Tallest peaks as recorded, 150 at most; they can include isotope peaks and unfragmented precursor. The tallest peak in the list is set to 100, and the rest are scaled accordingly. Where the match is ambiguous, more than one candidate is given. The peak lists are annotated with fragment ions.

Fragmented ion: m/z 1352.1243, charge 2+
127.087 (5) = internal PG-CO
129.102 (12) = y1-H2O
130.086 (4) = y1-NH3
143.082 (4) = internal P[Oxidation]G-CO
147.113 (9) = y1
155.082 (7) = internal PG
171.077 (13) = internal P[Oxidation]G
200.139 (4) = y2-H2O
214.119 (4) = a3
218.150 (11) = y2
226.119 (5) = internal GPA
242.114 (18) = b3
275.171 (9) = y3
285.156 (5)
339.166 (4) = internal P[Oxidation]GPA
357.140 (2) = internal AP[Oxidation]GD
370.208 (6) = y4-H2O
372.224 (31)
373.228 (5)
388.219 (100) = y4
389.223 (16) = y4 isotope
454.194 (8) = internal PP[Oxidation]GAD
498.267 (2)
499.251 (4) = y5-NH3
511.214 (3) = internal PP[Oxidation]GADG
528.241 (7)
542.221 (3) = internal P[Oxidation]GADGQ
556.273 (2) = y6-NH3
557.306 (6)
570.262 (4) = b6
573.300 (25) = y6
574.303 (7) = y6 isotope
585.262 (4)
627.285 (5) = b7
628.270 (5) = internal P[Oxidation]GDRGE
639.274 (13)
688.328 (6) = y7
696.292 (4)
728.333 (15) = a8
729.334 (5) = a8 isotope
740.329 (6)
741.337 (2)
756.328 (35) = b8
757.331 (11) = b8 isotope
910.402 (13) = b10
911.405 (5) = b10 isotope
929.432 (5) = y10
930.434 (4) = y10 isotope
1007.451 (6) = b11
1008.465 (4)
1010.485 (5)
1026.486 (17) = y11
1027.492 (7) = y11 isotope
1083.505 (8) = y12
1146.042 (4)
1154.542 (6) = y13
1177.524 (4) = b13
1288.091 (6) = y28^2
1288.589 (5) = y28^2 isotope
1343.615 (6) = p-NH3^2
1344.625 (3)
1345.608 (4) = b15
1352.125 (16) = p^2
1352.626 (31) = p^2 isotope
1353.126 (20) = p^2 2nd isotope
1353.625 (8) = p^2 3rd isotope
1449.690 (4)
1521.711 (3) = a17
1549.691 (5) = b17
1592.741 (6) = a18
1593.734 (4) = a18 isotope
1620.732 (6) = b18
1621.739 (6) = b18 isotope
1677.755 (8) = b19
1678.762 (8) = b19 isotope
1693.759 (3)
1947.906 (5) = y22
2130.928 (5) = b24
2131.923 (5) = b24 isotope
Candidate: GAP[Oxidation]GDRGEPGPP[Oxidation]GPAGFAGPP[Oxidation]GADGQP[Oxidation]GAK
Confidence: fair
Measured neutral mass: 2702.234 Da

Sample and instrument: Sample: Homo sapiens. Recorded for this sample: material: anterior tibialis tendon; extract: fascicle (laser capture). Protease for the digest: trypsin. Analysis was carried out on Q Exactive.